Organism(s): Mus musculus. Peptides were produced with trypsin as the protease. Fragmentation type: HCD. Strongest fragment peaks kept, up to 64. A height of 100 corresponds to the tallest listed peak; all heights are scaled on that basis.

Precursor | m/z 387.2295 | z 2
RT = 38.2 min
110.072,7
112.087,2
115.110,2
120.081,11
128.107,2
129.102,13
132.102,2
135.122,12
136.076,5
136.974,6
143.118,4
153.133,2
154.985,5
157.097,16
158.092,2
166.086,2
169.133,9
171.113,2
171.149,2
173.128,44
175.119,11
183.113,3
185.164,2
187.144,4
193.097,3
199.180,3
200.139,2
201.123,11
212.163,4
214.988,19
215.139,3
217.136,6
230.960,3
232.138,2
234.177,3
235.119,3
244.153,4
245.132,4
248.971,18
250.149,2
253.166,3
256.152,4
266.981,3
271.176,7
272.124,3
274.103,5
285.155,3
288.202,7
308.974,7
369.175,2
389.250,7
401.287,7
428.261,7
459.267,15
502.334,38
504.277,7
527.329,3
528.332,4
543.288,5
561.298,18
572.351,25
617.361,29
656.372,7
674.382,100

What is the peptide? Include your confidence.
VGDTLRL, near certain

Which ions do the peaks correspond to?
m/z 112.09: R-NH3 immonium
m/z 129.10: a2
m/z 132.10: y1
m/z 157.10: b2
m/z 271.18: y2-NH3
m/z 272.12: b3
m/z 274.10: GDT internal
m/z 288.20: y2
m/z 401.29: y3
m/z 502.33: y4
m/z 617.36: y5
m/z 656.37: y6-H2O
m/z 674.38: y6